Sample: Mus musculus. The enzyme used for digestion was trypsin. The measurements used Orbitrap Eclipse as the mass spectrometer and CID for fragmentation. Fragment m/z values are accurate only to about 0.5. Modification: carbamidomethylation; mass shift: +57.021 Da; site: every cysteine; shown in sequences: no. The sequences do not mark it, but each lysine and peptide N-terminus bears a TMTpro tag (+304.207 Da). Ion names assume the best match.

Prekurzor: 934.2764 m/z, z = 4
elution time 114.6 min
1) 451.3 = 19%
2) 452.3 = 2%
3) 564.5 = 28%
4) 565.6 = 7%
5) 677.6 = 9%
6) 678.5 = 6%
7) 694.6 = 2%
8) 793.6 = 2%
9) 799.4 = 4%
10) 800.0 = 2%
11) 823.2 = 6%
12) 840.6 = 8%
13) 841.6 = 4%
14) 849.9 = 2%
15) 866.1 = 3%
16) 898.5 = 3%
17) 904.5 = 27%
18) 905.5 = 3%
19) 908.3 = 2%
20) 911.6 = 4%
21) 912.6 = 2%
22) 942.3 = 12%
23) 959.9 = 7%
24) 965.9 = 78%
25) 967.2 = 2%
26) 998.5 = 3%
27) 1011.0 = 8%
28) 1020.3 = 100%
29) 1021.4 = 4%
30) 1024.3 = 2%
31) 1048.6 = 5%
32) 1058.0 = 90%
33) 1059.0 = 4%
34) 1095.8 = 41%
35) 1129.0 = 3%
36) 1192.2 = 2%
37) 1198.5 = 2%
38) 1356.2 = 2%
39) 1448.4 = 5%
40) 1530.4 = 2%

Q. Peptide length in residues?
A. Its length is 27 residues.

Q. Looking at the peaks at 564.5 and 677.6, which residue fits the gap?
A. A residue mass of 113.1, that of leucine or isoleucine (L/I), matches the observed gap of 113.1.

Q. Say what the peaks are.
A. y(1) +K = 451.3; y(2) +L = 564.5; y(3) +I = 677.6; y(4) +Y = 840.6; y(5) +A = 911.6; b(18)++ = 1198.5; b(21)+++ +AED = 904.5; b(22)+++ +I = 942.3; b(23)+++ +A = 965.9; b(24)+++ +Y = 1020.3; b(25)+++ +I = 1058.0; y(1) 13C = 452.3; y(2) 13C = 565.6; y(4) 13C = 841.6; y(5) 13C = 912.6

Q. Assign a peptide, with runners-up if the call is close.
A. YSADKDVVVLTSGHTGGVAEDIAYILK
Confidence: secure
Close rivals: none